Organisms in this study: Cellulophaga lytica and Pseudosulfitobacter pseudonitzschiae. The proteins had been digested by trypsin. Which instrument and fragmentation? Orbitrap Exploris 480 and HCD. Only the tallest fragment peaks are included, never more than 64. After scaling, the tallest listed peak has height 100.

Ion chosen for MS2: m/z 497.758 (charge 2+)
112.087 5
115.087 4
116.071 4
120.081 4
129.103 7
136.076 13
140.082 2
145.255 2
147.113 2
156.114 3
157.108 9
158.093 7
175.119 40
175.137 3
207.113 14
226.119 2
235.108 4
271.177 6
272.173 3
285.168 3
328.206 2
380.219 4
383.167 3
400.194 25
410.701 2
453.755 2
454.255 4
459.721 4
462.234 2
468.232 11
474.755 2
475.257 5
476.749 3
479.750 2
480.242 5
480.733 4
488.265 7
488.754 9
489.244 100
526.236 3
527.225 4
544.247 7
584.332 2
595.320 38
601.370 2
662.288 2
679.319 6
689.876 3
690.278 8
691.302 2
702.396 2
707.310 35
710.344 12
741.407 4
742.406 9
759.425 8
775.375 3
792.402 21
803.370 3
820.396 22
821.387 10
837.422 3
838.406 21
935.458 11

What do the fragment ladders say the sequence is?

A precursor at m/z 497.758 with charge 2+ means a neutral mass of 993.501 Da.

y ladder (C-terminus first), start = water + proton (19.018):
y1 175.119: +156.101 = R
y(n) 595.320: +420.201 = an unresolved gap
y(n) 710.344: +115.024 = D
y(n) 838.406: +128.062 = Q
From the end of the y ladder to the whole peptide (MH+): 156.10 = R

b ladder from the N-terminus, baseline proton = 1.007:
b2 285.168: +284.161 = a gap that may be Q + R (this step gives no order)
b3 400.194: +115.026 = D
b5 544.247: +144.053 = a gap that may be G + S (this step gives no order)
b6 707.310: +163.063 = Y
b7 820.396: +113.086 = L/I
End of the b ladder to MH+ - H2O: 156.10 = R

These steps get as far as RQD<144.053>YLR, leaving the gaps open. Any L could be I.

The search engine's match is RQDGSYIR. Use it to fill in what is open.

- GS: calculated 144.053, observed 144.053
Calculated mass 993.499 Da; observed 993.501 Da.

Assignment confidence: confident
Ions assigned: 112.087 (R-NH3 immonium); 136.076 (Y immonium); 157.108 (y1-H2O); 158.093 (y1-NH3); 175.119 (y1); 271.177 (y2-NH3); 285.168 (b2); 383.167 (b3-NH3); 400.194 (b3); 410.701 (b7++); 488.754 (p-H2O++); 489.244 (p-NH3++); 526.236 (b5-H2O); 527.225 (b5-NH3); 544.247 (b5); 595.320 (y5); 679.319 (a6); 690.278 (b6-NH3); 707.310 (b6); 710.344 (y6); 792.402 (a7); 803.370 (b7-NH3); 820.396 (b7); 821.387 (y7-NH3); 838.406 (y7)